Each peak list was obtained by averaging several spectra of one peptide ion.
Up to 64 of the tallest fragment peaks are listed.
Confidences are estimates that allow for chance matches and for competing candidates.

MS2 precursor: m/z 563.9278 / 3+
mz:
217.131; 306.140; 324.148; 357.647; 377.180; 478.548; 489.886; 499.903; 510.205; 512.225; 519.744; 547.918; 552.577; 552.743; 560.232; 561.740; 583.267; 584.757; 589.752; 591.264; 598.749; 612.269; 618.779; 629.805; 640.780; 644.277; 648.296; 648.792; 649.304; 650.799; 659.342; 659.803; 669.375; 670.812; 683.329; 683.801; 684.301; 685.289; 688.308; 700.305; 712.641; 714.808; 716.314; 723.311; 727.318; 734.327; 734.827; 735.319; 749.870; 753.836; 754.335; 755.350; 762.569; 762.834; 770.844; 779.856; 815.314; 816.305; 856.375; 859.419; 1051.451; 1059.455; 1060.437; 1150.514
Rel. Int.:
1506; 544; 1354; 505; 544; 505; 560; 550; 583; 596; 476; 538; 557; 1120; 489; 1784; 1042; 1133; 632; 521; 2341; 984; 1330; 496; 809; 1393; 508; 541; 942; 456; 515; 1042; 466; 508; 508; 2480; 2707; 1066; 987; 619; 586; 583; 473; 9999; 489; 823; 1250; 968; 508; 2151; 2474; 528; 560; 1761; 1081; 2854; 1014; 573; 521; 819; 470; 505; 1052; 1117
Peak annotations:
324.15  y3
1150.51  y10
644.28  y11++
723.31  y13++
779.86  y14++
1059.46  b9
598.75  b10++
648.30  b11++
683.80  b12++
734.33  b13++
762.83  b14++
306.14  y3-H2O
377.18  y4-H2O
856.38  y8-H2O
714.81  y13-NH3++
770.84  y14-H2O++
589.75  b10-H2O++
753.84  b14-H2O++
754.34  b14-NH3++
217.13  a2
648.79  b11++ isotope
684.30  b12++ isotope
734.83  b13++ isotope
735.32  b13++ 2nd isotope
Likeliest peptide: MIGTHFEENHVATGF 99%
PTMs: none; Calculated mass: 1688.7617 Da; Matched intensity: 59%; Cleavages seen: 10 of 14

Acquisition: The sample is from Zea mays. Fragmentation = CID.